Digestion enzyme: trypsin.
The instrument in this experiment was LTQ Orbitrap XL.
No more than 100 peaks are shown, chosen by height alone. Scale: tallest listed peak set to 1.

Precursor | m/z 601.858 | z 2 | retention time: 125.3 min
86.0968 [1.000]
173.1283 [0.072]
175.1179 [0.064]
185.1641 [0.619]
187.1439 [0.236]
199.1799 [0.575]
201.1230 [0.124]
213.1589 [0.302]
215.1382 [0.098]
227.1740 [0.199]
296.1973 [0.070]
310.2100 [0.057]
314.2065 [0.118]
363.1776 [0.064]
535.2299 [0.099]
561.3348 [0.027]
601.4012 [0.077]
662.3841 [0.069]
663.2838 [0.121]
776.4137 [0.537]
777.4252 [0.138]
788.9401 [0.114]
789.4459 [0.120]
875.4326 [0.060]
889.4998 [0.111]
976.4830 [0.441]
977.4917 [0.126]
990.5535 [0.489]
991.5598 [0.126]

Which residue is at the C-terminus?
R (arginine).

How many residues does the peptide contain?
Residues: 11.

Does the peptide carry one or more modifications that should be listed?
No modifications to list.

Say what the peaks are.
175.12 [y1], 561.33 [y5], 662.38 [y6], 776.41 [y7], 889.50 [y8], 990.55 [y9], 213.16 [b2], 314.21 [b3], 296.20 [b3-H2O], 185.16 [a2], 173.13 [int(VT-CO)], 187.14 [int(TL-CO)], 201.12 [int(VT)], 215.14 [int(TL)], 86.10 [imm(L/I)], 991.56 [y9 M+1]

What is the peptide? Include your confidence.
LVTLNTTALTR
Confidence: almost certain
Looks chimeric with: IITVLQGDGMR [z=2] - 227.17 [b2], 363.18 [y3], 535.23 [y5], 663.28 [y6], 875.43 [y8], 976.48 [y9]